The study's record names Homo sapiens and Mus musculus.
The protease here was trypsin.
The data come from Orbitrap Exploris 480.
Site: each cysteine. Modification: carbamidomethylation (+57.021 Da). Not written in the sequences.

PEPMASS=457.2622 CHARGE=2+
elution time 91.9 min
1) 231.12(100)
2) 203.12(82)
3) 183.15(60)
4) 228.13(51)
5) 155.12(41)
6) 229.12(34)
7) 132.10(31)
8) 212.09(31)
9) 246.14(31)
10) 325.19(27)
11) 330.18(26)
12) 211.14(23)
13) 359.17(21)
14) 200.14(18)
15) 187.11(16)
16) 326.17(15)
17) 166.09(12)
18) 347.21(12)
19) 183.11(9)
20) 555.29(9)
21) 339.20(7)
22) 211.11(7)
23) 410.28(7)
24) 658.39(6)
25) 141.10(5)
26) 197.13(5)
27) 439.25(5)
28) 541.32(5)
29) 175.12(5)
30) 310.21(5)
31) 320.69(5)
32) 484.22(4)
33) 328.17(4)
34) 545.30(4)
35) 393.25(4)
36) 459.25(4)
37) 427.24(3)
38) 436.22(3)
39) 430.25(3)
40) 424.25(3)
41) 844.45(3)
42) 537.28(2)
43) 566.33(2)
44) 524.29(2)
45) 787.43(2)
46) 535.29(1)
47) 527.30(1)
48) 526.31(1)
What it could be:
1. VMVQPINL (high, 98%)
Chemical formula: C41H72N10O11S | Share of listed intensity explained: 67% | Backbone bonds with an ion: 5 of 7 | Precursor neutral mass: 912.510 Da | Specificity: one end was not made by the enzyme | Residues whose order the peaks leave open: V1-M2, Q4-P5
Explained peaks: y1 (132.10), y2 (246.14), b2 (231.12), b3 (330.18), b5 (555.29), y2-H2O (228.13), y2-NH3 (229.12), y4-NH3 (439.25), b5-H2O (537.28), a2 (203.12), a5 (527.30), int PI-CO (183.15), int PI (211.14), int VQP (325.19), int QPI (339.20), int MVQ (359.17)